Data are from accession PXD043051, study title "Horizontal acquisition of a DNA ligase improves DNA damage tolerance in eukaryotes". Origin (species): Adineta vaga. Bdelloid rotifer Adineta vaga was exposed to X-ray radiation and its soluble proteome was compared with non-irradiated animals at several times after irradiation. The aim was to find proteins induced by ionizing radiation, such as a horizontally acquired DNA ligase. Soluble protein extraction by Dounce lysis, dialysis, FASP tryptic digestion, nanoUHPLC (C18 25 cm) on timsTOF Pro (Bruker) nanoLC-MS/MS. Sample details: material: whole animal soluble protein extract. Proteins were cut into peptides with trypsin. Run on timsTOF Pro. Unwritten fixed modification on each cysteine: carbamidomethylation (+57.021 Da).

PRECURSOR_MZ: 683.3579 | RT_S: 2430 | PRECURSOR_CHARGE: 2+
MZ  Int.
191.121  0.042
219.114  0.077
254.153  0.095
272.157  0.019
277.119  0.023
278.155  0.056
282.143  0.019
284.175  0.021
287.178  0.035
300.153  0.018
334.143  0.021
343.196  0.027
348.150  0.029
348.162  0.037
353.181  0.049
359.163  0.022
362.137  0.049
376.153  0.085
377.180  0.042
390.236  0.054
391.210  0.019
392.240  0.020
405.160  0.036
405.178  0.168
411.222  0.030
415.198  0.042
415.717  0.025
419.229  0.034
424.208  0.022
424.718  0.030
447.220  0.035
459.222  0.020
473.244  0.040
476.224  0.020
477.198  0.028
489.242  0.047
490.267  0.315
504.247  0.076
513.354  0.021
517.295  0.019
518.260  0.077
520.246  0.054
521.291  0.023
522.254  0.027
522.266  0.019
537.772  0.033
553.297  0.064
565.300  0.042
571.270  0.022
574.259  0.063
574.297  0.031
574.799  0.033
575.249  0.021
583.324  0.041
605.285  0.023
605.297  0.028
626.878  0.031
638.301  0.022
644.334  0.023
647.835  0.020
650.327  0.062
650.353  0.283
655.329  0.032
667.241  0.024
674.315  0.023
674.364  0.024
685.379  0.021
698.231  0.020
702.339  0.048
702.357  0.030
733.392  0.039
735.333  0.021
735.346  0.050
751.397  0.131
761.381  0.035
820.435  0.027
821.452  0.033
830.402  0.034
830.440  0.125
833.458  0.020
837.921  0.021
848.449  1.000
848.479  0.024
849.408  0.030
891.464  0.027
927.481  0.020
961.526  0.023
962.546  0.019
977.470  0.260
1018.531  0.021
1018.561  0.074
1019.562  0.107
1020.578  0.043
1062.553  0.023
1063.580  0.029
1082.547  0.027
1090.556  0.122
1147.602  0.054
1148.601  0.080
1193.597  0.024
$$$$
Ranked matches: {"AFEGIPTPYDKK": 0.99}
Calculated monoisotopic mass: 1364.6976 Da | Mass error: +2.7 ppm | Bond coverage: 9 of 11 | Neutral mass: 1364.701 Da
Identified fragments:
| m/z | ion |
|---|---|
| 191.121 | a2 |
| 219.114 | b2 |
| 277.119 | int FE |
| 282.143 | int EGI-H2O |
| 300.153 | int EGI |
| 348.150 | b3 |
| 377.180 | a4 |
| 390.236 | y3 |
| 405.178 | b4 |
| 415.717 | y7-H2O++ |
| 447.220 | int FEGI |
| 459.222 | int PTPY |
| 477.198 | int TPYD |
| 490.267 | a5 |
| 504.247 | int PYDK |
| 518.260 | b5 |
| 553.297 | y4 |
| 565.300 | y10-H2O++ |
| 574.297 | y10++ |
| 574.799 | y10++ 13C |
| 647.835 | y11++ |
| 650.353 | y5 |
| 702.339 | int PTPYDK |
| 733.392 | y6-H2O |
| 751.397 | y6 |
| 830.440 | y7-H2O |
| 848.449 | y7 |
| 961.526 | y8 |
| 1018.561 | y9 |
| 1147.602 | y10 |